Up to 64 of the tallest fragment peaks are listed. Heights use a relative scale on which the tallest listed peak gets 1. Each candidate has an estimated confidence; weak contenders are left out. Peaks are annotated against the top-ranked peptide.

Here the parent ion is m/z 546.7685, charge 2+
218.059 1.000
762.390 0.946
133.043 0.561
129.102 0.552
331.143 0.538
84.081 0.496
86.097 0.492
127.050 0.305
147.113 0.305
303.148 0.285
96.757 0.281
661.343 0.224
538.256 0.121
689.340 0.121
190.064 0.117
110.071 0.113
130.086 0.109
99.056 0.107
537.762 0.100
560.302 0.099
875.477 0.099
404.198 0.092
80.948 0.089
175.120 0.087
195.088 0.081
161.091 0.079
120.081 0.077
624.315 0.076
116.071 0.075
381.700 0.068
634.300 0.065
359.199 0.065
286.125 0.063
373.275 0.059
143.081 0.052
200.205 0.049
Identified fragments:
y1: 147.113
y3: 404.198
y4: 560.302
y5: 661.343
y6: 762.390
y6^2+: 381.700
y7: 875.477
b2: 218.059
b3: 331.143
b6: 689.340
y1-H2O: 129.102
y1-NH3: 130.086
a1: 133.043
a2: 190.064
a3: 303.148
precursor-H2O^2+: 537.762
precursor-NH3^2+: 538.256
K-NH3 immonium: 84.081
L/I immonium: 86.097
Rank 1: C[Carbamidomethyl]GITTRPC[Carbamidomethyl]K 0.99
Chemical formula: C43H77N15O14S2 | Calculated monoisotopic mass: 1091.5216 Da | Backbone bonds with an ion: 6 of 8 | Protein: MAM domain-containing protein (TRIADDRAFT_59475, B3S5U1) | Order not fixed by the main ion series: C1-G2, P7-C8

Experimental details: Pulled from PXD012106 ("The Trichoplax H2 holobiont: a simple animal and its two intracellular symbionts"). Sample: Trichoplax sp. H2. Sample details: material: whole animals. For digestion, trypsin was used. The fragmentation method was HCD, and the measurements were made on Q Exactive.